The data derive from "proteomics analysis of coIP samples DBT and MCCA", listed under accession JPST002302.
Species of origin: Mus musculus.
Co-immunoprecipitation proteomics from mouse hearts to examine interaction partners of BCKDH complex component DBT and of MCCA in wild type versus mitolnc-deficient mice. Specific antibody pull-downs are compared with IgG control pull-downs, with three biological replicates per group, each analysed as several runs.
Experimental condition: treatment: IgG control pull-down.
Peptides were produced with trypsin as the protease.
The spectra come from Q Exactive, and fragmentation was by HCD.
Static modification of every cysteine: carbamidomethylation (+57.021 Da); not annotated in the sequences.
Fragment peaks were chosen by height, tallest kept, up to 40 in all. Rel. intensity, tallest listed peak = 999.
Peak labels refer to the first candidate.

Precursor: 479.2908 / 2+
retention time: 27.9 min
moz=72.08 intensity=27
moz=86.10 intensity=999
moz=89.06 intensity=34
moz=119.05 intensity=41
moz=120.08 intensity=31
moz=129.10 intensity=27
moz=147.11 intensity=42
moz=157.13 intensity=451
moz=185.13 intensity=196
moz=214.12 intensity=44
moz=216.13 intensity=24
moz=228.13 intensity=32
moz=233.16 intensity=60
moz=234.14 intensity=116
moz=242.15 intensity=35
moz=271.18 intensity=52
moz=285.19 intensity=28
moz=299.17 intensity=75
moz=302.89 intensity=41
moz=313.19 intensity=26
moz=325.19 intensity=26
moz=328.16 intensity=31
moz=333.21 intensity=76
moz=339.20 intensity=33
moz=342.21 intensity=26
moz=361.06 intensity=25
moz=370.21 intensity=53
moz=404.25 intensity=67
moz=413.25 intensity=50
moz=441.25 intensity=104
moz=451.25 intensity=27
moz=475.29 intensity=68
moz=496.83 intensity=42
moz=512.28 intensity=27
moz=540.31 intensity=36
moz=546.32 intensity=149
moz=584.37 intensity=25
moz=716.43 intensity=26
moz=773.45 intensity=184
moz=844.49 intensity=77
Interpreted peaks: 86.10: imm L/I, 157.13: a2, 185.13: b2, 773.45: y9, 546.32: y6, 234.14: y2, 844.49: y10, 333.21: y3, 299.17: b4, 475.29: y5, 404.25: y4, 271.18: a4, 214.12: AAA internal, 147.11: y1, 242.15: b3, 228.13: GGI internal, 129.10: y1-H2O, 72.08: imm V, 313.19: GIAA internal, 716.43: y8, 216.13: y2-H2O
Candidates, best first:
1) LAGGIAAAVSK, probability 0.99
Elemental formula: C42H76N12O13 | Calculated monoisotopic mass: 956.5655 Da | Bonds covered: 10 of 10 | Species: Mus musculus | Precursor neutral mass: 956.567 Da | Specificity: one end was not made by the enzyme | Residues the ladder does not order: none